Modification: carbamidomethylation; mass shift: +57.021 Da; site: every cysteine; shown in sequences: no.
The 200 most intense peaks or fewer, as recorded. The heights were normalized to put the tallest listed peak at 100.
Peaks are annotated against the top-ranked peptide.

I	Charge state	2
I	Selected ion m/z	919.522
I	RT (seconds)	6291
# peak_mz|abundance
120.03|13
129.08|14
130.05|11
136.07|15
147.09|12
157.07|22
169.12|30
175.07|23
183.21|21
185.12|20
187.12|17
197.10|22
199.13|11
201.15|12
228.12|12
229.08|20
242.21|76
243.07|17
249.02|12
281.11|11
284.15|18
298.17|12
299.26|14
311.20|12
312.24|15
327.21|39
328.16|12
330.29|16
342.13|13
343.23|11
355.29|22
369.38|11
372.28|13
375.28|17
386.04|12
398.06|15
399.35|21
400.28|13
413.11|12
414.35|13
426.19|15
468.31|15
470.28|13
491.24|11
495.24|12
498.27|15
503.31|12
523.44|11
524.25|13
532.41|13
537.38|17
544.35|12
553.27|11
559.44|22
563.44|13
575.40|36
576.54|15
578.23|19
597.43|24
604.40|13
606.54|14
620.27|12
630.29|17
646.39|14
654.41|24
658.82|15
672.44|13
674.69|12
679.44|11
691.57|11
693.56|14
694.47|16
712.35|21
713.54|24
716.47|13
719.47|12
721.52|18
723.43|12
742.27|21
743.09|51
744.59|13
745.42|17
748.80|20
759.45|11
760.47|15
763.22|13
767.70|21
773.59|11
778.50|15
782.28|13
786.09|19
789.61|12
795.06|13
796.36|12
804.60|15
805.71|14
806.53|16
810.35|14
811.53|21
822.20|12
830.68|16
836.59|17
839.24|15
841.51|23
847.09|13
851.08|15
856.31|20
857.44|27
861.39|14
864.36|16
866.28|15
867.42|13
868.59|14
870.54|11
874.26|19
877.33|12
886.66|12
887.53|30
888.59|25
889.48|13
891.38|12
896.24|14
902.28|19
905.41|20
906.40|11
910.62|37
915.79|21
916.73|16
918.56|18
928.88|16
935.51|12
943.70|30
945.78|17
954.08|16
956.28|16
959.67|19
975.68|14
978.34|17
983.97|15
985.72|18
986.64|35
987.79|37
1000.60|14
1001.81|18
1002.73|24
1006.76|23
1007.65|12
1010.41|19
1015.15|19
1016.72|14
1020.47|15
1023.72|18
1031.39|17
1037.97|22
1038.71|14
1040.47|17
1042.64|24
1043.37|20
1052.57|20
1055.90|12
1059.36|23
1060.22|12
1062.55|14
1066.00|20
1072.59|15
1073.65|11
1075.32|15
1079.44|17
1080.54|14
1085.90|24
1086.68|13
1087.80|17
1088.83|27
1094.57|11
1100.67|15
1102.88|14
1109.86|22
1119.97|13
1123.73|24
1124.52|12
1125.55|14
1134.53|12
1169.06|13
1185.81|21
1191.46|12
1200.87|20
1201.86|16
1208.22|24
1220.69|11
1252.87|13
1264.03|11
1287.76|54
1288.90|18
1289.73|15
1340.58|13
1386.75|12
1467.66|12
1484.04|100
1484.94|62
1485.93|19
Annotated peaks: 185.12 = b2; 242.21 = b3; 327.21 = a4; 355.29 = b4; 375.28 = y3; 523.44 = a6; 575.40 = y5; 576.54 = y5+i; 759.45 = y7; 870.54 = y8-NH3; 887.53 = y8; 910.62 = prec-H2O^2; 986.64 = y9; 1287.76 = y12; 1288.90 = y12+i; 1386.75 = y13; 1484.04 = y14; 1484.94 = y14+i
Possible peptides:
- ALGLPVSDVVQAISIAER	near certain, 99%
PTMs: none | Chemical formula: C81H140N22O26 | Monoisotopic mass: 1837.0309 Da | Matched intensity: 17% | Bond coverage: 10 of 17 | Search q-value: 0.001 | Protein's organism: Toxoplasma gondii

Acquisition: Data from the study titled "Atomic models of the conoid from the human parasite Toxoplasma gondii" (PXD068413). organism=Toxoplasma gondii. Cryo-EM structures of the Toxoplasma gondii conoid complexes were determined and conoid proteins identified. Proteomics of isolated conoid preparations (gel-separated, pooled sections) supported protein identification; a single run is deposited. The peptides result from digestion with trypsin. These spectra were measured on Orbitrap Eclipse. Fragment m/z values are accurate only to about 0.5.